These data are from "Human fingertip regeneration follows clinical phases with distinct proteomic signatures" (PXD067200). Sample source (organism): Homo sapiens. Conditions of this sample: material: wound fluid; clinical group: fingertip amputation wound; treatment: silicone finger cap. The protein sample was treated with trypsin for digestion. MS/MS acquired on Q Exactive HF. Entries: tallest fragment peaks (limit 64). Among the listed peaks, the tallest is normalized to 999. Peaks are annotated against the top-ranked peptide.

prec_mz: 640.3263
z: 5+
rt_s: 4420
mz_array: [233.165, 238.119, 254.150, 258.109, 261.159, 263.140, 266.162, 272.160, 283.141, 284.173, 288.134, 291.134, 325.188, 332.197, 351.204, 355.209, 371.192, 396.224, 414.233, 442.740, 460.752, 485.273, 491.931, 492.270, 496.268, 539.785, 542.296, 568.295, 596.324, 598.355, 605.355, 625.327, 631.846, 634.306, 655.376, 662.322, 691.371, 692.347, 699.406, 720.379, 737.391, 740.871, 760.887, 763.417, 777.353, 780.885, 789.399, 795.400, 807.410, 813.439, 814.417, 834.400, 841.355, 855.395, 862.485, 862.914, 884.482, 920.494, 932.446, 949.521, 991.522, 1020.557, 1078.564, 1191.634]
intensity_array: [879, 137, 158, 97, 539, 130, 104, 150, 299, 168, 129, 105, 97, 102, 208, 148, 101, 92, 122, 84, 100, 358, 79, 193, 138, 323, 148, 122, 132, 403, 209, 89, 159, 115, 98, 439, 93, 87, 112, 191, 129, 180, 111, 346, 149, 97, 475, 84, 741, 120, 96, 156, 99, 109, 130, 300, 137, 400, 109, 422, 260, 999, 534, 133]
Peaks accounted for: 284.173 (y2 +HK); 355.209 (y3 +A); 492.270 (y4 +H); 605.355 (y5 +L); 720.379 (y6 +D); 807.410 (y7 +S); 920.494 (y8 +L); 460.752 (y8^2+); 991.522 (y9 +A); 496.268 (y9^2+); 1078.564 (y10 +S); 539.785 (y10^2+); 1191.634 (y11 +L); 596.324 (y11^2+); 631.846 (y12^2+ +A); 737.391 (y14^2+ +PN); 491.931 (y14^3+); 414.233 (b4); 485.273 (b5 +A); 598.355 (b6 +L); 699.406 (b7 +T); 813.439 (b8 +N); 884.482 (b9 +A); 442.740 (b9^2+); 789.399 (b15^2+); 862.914 (b16^2+ +M(ox)); 266.162 (y2-H2O); 396.224 (b4-H2O); 780.885 (b15-NH3^2+); 254.150 (int ALS-H2O); 258.109 (int ADA); 272.160 (int ALS); 283.141 (int PNA); 371.192 (int ADAL)
Rank 1: KVADALTNAVAH(cam)VDDM(ox)PNALSALSDLHAHK (weak) / KVADALTNAVAHVD(cam)DM(ox)PNALSALSDLHAHK (very weak) / KVADALTNAVAHVDD(cam)M(ox)PNALSALSDLHAHK (very weak)
Measured neutral mass: 3196.595 Da